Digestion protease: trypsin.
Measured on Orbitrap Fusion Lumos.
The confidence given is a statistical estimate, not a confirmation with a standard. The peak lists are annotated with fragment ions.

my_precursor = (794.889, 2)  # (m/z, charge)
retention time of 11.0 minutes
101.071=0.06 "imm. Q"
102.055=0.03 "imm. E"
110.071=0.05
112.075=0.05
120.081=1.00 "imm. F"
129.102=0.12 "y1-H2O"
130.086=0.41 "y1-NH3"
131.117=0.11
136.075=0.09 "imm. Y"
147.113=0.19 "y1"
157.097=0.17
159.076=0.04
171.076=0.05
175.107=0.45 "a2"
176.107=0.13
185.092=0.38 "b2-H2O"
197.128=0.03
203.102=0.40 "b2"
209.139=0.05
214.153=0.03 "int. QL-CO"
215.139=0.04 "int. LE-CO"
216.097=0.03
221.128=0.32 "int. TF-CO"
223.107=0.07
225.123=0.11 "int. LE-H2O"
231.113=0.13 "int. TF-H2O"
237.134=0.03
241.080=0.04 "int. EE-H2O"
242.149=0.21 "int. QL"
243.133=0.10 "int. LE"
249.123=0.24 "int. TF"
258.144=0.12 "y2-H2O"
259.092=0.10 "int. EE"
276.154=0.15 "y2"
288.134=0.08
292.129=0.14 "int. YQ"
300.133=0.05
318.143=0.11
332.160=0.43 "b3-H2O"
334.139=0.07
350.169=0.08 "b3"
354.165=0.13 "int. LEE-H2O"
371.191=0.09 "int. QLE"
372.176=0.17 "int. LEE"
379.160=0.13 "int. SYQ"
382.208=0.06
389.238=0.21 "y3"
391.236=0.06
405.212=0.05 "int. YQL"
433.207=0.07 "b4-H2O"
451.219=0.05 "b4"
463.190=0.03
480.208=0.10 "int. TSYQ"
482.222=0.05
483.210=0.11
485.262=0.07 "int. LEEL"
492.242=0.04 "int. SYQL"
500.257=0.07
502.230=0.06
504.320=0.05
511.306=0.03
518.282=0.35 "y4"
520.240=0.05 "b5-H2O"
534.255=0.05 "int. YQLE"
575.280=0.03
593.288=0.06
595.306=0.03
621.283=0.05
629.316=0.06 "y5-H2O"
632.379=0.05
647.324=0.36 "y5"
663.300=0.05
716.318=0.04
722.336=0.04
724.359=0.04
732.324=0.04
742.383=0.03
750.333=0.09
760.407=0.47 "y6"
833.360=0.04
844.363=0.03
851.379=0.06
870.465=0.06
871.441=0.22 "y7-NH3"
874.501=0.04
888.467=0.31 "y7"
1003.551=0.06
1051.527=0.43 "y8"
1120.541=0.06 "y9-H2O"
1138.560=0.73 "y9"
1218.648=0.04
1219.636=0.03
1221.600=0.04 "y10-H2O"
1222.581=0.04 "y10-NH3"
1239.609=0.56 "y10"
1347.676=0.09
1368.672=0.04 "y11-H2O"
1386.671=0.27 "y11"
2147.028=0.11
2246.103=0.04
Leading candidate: TTFTSYQLEELEK - very high
PTMs: none; Formula: C71H109N15O26; Calculated mass: 1587.7668 Da; Intensity explained: 79%; Neutral mass: 1587.763 Da